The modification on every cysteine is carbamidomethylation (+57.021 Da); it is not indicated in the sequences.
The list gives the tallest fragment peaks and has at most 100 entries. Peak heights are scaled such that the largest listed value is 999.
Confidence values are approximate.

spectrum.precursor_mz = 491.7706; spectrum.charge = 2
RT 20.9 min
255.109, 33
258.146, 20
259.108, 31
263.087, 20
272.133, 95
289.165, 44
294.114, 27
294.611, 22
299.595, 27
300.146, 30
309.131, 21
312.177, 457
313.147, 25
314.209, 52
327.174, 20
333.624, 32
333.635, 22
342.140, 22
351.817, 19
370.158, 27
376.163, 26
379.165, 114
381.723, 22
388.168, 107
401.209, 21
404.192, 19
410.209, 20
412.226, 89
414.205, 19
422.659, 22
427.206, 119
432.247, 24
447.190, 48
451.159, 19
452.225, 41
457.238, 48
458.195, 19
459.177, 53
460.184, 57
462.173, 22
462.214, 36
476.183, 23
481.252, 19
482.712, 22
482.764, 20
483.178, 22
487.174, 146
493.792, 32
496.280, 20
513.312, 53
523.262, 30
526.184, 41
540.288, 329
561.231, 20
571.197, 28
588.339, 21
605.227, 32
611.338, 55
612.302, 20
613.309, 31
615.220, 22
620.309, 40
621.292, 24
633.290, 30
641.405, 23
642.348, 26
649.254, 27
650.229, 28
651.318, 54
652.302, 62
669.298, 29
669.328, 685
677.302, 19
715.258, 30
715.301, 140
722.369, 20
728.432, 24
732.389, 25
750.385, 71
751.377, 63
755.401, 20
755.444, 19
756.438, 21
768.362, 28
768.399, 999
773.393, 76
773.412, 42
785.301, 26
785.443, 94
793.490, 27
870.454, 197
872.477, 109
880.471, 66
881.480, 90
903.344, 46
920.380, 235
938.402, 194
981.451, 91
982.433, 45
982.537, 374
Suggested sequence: TLVELDHR
Probability correct: 0.99
Competing matches: none in contention
PTMs: none; Elemental formula: C42H71N13O14; Calculated mass: 981.5243 Da; Mass error: +2.3 ppm; Backbone bonds with an ion: 6 of 7; Neutral mass: 981.527 Da
Fragment ions:
- y2, 312.177
- b3, 314.209
- y3, 427.206
- y7-H2O++, 432.247
- precursor-H2O++, 482.764
- y4-NH3, 523.262
- y4, 540.288
- y5-H2O, 651.318
- y5-NH3, 652.302
- y5, 669.328
- y6-H2O, 750.385
- y6-NH3, 751.377
- y6, 768.399
- y7, 881.480

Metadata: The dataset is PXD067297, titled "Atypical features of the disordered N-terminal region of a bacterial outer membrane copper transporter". Organism of origin: Caulobacter vibrioides NA1000. Sample details: strain: NA1000; medium: PYE. Peptides were produced with trypsin as the protease. The instrument in this experiment was timsTOF Pro.